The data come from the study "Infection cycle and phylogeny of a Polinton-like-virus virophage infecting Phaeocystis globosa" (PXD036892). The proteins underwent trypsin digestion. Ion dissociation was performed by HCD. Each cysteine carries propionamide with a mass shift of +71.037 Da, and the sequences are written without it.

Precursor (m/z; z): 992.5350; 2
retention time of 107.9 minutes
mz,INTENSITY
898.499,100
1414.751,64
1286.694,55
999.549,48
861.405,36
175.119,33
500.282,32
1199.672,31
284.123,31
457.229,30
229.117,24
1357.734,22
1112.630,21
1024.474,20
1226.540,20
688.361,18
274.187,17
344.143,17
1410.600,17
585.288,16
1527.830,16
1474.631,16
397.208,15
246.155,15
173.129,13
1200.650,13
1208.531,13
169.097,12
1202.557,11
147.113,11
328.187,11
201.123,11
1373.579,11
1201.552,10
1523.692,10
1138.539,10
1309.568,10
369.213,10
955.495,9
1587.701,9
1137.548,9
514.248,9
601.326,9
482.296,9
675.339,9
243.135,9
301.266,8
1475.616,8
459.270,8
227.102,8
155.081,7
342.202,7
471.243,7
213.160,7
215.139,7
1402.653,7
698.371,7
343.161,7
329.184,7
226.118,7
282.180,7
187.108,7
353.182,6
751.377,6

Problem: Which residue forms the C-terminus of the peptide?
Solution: The residue is arginine (R).

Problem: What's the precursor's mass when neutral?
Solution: 1983.055 Da, calculated as (m/z − 1.00728) × 2.

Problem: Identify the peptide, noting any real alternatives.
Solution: IDVELGASSLTPISTPEVR
Reliability: near certain, 99%

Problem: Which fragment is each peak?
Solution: 175.119 (y1+); 274.187 (y2+); 500.282 (y4+); 601.326 (y5+); 688.361 (y6+); 898.499 (y8+); 999.549 (y9+); 1112.630 (y10+); 1199.672 (y11+); 1286.694 (y12+); 1357.734 (y13+); 1414.751 (y14+); 1527.830 (y15+); 229.117 (b2+); 328.187 (b3+); 457.229 (b4+); 698.371 (b7+); 201.123 (a2+); 215.139 (int. LT); 227.102 (int. PE); 243.135 (int. EL); 329.184 (int. LGAS); 342.202 (int. VEL); 344.143 (int. DVE)

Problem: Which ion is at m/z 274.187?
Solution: The identity of the m/z 274.187 peak is y2+: the last 2 residues (VR), charge 1+.